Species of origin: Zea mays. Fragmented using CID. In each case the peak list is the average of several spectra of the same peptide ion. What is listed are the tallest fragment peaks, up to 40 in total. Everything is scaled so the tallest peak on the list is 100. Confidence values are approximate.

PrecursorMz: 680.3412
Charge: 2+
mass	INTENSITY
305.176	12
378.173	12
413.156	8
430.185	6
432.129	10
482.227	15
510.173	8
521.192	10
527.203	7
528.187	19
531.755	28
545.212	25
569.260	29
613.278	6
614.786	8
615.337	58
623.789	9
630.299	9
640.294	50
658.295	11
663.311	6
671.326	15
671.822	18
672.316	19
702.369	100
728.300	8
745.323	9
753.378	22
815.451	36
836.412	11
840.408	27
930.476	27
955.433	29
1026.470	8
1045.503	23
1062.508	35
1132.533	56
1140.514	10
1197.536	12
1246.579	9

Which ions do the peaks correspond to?
305.176: y3 +ASK, 615.337: y6 +PNV, 702.369: y7 +S, 815.451: y8 +I, 930.476: y9 +D, 1045.503: y10 +D, 1132.533: y11 +S, 1246.579: y12 +N, 623.789: y12++, 430.185: b4, 545.212: b5 +D, 658.295: b6 +I, 745.323: b7 +S, 614.786: y12-H2O++, 527.203: b5-H2O, 528.187: b5-NH3, 728.300: b7-NH3, 630.299: a6, 671.326: p-H2O++, 671.822: p-NH3++, 432.129: internal NSDD, 672.316: p-NH3++ iso1

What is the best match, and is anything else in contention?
{"LNSDDISPNVASK": "99%"}

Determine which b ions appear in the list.
b4, b5, b6 and b7.

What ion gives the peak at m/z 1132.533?
It is y11 at m/z 1132.533: the last 11 residues (SDDISPNVASK), charge 1+.